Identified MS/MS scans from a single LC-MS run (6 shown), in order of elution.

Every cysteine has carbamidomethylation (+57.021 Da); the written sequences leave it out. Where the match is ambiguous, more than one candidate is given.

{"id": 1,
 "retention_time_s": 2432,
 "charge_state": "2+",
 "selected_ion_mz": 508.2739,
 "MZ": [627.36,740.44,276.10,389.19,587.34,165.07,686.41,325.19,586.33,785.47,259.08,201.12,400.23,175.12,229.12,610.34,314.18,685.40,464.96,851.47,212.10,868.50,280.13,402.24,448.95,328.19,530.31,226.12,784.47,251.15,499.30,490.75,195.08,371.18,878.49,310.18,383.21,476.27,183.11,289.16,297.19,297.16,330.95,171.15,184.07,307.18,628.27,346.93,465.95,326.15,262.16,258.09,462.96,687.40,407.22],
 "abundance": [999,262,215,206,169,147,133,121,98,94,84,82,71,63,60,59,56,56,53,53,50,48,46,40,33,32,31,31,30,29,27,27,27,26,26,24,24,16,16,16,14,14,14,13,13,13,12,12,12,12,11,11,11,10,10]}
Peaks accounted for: 175.12 = y1 | 212.10 = b2-CH4SO | 226.12 = int PQ | 258.09 = b2-H2O | 259.08 = b2-NH3 | 276.10 = b2 | 289.16 = y2 | 314.18 = y5^2+ | 325.19 = b3-CH4SO | 371.18 = b3-H2O | 389.19 = b3 | 402.24 = y3 | 476.27 = precursor-CH4SO^2+ | 530.31 = y4 | 610.34 = y5-NH3 | 627.36 = y5 | 740.44 = y6 | 851.47 = y7-NH3 | 868.50 = y7
Peptide matches:
- M(ox)QLPQLNR [99%]
Theoretical neutral mass: 1014.5280 Da; Precursor mass error: +5.1 ppm; Bonds covered: 7 of 7; Source protein: Leucine-rich repeat-containing protein 15 (LRRC15, Q8TF66); Protein positions: 266-273

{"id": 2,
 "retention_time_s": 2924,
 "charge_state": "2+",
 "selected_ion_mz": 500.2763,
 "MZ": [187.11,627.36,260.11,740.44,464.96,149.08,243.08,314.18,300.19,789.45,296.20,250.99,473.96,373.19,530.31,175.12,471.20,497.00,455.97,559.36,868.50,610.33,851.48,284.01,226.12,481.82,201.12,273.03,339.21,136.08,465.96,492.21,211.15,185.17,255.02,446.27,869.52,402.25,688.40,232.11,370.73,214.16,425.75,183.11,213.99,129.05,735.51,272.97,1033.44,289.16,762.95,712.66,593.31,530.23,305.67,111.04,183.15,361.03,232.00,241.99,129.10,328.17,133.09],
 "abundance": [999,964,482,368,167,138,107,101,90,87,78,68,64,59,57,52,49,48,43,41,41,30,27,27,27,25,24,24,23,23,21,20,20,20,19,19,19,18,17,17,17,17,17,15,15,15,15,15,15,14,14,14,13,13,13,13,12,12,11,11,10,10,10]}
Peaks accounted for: 175.12 = y1 | 183.15 = int LP-CO | 211.15 = int LP | 226.12 = int PQ | 232.11 = a2 | 243.08 = b2-NH3 | 260.11 = b2 | 289.16 = y2 | 305.67 = y5-NH3^2+ | 314.18 = y5^2+ | 339.21 = int QLP | 370.73 = y6^2+ | 373.19 = b3 | 402.25 = y3 | 530.31 = y4 | 610.33 = y5-NH3 | 627.36 = y5 | 740.44 = y6 | 851.48 = y7-NH3 | 868.50 = y7
Peptide matches:
- MQLPQLNR [99%]
Theoretical neutral mass: 998.5331 Da; Precursor mass error: +4.9 ppm; Bonds covered: 7 of 7; Source protein: Leucine-rich repeat-containing protein 15 (LRRC15, Q8TF66); Protein positions: 266-273

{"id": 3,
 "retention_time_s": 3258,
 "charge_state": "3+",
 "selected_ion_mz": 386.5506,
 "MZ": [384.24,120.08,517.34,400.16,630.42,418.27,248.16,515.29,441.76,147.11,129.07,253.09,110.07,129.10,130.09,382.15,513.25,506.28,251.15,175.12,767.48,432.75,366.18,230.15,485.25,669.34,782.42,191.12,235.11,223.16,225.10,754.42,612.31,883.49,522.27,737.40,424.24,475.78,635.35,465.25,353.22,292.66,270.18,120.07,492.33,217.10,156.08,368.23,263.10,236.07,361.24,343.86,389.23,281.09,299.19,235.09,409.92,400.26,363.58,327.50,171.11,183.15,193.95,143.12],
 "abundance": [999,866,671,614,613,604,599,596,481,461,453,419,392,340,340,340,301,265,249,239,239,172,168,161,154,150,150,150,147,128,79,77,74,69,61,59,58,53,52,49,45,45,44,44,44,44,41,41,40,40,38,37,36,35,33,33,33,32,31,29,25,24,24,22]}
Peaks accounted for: 110.07 = immonium H | 120.08 = immonium F | 129.07 = b2 | 129.10 = y1-H2O | 130.09 = y1-NH3 | 143.12 = int GL-CO | 147.11 = y1 | 171.11 = int GL | 223.16 = int HL-CO | 225.10 = int DH-CO | 230.15 = y2-H2O | 235.11 = int FD-CO | 248.16 = y2 | 251.15 = int HL | 253.09 = int DH | 263.10 = int FD | 270.18 = int LVG | 361.24 = y3 | 366.18 = int DHL | 384.24 = y7^2+ | 400.16 = int FDH | 400.26 = y4-H2O | 418.27 = y4 | 432.75 = y8-H2O^2+ | 441.76 = y8^2+ | 465.25 = int DHLV | 506.28 = y9-H2O^2+ | 513.25 = int FDHL | 515.29 = y9^2+ | 517.34 = y5 | 630.42 = y6 | 767.48 = y7
Peptide matches:
- GAFDHLVGLTK [99%]
Theoretical neutral mass: 1156.6241 Da; Precursor mass error: +5.1 ppm; Bonds covered: 9 of 10; Source protein: Leucine-rich repeat-containing protein 15 (LRRC15, Q8TF66); Protein positions: 167-177

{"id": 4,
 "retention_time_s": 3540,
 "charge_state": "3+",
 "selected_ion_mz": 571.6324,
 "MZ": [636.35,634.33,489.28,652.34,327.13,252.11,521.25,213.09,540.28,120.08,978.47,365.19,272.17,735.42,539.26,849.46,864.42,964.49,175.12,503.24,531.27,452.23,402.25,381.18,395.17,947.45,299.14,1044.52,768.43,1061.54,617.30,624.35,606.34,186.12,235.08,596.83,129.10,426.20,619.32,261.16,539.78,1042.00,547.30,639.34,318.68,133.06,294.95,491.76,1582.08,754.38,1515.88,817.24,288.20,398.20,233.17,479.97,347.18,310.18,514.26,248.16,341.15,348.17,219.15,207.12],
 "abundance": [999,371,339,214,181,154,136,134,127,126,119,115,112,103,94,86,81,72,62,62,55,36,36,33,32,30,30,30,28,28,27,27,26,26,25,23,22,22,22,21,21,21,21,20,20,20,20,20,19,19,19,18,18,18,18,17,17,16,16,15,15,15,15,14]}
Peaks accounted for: 120.08 = immonium F | 175.12 = y1 | 213.09 = int PD | 235.08 = b2-NH3 | 252.11 = b2 | 288.20 = y2 | 318.68 = y5^2+ | 327.13 = int PDN | 347.18 = b3-H2O | 348.17 = b3-NH3 | 365.19 = b3 | 402.25 = y3 | 426.20 = int PDNV | 452.23 = b4 | 489.28 = y4 | 521.25 = b5-H2O | 539.26 = b5 | 619.32 = y5-NH3 | 624.35 = a6 | 634.33 = b6-H2O | 636.35 = y5 | 652.34 = b6 | 735.42 = y6 | 849.46 = y7 | 864.42 = b8 | 947.45 = y8-NH3 | 964.49 = y8 | 978.47 = b9 | 1044.52 = y9-NH3 | 1061.54 = y9
Peptide matches:
- NHISSLPDNVFSNLR [99%]
Theoretical neutral mass: 1711.8642 Da; Precursor mass error: +6.5 ppm; Bonds covered: 13 of 14; Source protein: Leucine-rich repeat-containing protein 15 (LRRC15, Q8TF66); Protein positions: 303-317

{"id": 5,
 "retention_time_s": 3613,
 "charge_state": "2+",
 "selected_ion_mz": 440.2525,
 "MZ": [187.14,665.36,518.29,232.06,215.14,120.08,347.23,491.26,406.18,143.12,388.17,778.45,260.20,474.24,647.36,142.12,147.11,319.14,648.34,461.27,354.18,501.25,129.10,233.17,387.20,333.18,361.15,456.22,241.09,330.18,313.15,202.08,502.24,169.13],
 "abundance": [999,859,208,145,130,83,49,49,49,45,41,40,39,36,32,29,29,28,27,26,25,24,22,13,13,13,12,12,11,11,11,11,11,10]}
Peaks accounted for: 120.08 = immonium F | 129.10 = y1-H2O | 147.11 = y1 | 187.14 = a2 | 202.08 = int NS | 215.14 = b2 | 260.20 = y2 | 319.14 = int FGN | 333.18 = y6^2+ | 347.23 = y3 | 406.18 = int FGNS | 461.27 = y4 | 518.29 = y5 | 647.36 = y6-H2O | 648.34 = y6-NH3 | 665.36 = y6 | 778.45 = y7
Peptide matches:
- TLFGNSLK [99%]
Theoretical neutral mass: 878.4862 Da; Precursor mass error: +4.9 ppm; Bonds covered: 7 of 7; Source protein: Leucine-rich repeat-containing protein 15 (LRRC15, Q8TF66); Protein positions: 275-282

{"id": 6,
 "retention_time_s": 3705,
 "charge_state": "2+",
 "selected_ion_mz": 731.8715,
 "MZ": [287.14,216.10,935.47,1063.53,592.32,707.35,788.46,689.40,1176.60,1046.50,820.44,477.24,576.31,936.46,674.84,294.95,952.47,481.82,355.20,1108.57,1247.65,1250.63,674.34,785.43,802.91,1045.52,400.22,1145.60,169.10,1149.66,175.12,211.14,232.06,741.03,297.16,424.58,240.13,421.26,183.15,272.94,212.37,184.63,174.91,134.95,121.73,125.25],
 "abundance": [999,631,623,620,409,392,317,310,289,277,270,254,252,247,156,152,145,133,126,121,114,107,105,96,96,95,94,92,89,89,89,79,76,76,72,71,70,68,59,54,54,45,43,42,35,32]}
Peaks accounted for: 175.12 = y1 | 216.10 = b2 | 287.14 = b3 | 400.22 = b4 | 421.26 = y3 | 592.32 = y5 | 707.35 = y6 | 820.44 = y7 | 935.47 = y8 | 1045.52 = y9-H2O | 1046.50 = y9-NH3 | 1063.53 = y9 | 1176.60 = y10 | 1247.65 = y11
Peptide matches:
- TNALQDLDGNVFR [99%]
Theoretical neutral mass: 1461.7212 Da; Precursor mass error: +4.9 ppm; Bonds covered: 9 of 12; Source protein: Leucine-rich repeat-containing protein 15 (LRRC15, Q8TF66); Protein positions: 350-362

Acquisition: Species of origin: Homo sapiens. Fragment ions were generated by HCD.